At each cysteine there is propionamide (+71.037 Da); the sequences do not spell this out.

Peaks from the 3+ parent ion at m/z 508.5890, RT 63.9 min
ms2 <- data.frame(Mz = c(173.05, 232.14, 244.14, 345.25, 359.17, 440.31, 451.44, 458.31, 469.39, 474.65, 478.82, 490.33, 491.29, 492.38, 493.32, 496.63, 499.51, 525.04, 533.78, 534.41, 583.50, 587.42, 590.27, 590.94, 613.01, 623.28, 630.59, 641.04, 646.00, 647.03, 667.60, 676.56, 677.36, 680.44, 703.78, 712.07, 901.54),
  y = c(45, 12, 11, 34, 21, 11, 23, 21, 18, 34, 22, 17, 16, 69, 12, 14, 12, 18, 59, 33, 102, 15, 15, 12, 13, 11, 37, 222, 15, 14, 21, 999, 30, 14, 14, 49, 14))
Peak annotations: 173.05 = b2 | 345.25 = y3 | 359.17 = b4 | 458.31 = b5 | 492.38 = y4 | 493.32 = y4 iso1 | 533.78 = y9++ | 583.50 = y10++ | 641.04 = y11++ | 676.56 = y12++ | 712.07 = y13++
ID: TAADVEKEGMFIGR (0.99)
Chemical formula: C65H106N18O22S
Mass error: +0.1 ppm
Source protein: Leucine--tRNA ligase (leuS, Q182K8)
Organism: Clostridioides difficile
Precursor neutral mass: 1522.745 Da
Order taken from the database: E6-M10, I12-R14

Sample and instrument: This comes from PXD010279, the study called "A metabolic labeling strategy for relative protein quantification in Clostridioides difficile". Species: Clostridioides difficile 630. The study establishes 15N metabolic labeling for relative protein quantification in Clostridioides difficile 630Δerm. Cytosolic proteomes of cells grown in complex medium (BHI) and two minimal media (CDMM, CDCM), harvested in late exponential and early stationary phase in biological triplicates, were spiked with a 15N-labelled heavy standard and compared with label-free quantification (NSAF, LFQ). Sample conditions: strain: 630Δerm; material: cells; extract: cytosolic protein fraction; medium: brain heart infusion (BHI) complex medium; time: late exponential phase; internal standard: 15N-labelled cells grown on 15N-CDCM. Peptides were produced with trypsin as the protease. Precursors were fragmented using CID; instrument: LTQ Orbitrap Velos. Fragment m/z values are accurate only to about 0.5.